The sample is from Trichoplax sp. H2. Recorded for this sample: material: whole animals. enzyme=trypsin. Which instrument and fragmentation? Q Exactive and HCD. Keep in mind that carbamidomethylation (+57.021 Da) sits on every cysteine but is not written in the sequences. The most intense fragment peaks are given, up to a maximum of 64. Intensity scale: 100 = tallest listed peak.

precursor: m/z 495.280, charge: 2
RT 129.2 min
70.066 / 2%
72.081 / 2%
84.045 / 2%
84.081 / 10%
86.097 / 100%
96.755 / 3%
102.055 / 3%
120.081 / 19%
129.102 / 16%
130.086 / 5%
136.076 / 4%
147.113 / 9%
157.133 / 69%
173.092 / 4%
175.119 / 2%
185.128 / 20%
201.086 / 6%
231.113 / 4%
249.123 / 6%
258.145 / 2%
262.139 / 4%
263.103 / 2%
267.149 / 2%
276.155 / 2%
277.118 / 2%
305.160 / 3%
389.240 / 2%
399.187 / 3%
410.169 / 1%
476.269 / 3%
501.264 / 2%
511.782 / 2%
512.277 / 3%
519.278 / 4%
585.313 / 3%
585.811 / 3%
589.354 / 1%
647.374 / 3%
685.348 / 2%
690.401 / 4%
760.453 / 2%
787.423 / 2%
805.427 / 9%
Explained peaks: y1 (147.113) | y2 (276.155) | y3 (389.240) | y4 (476.269) | y5 (589.354) | y6 (690.401) | y7 (805.427) | b2 (185.128) | y1-H2O (129.102) | y1-NH3 (130.086) | y2-H2O (258.145) | y7-H2O (787.423) | a2 (157.133) | imm(E-H2O) (84.045) | imm(K-NH3) (84.081) | imm(L/I) (86.097) | imm(E) (102.055)
Potential peptides: {"AIDTLSLEK": "99%"}
Monoisotopic mass: 988.5441 Da | From protein: Sarcosine dehydrogenase, mitochondrial (TRIADDRAFT_53512, B3RPF1) | Observed mass: 988.545 Da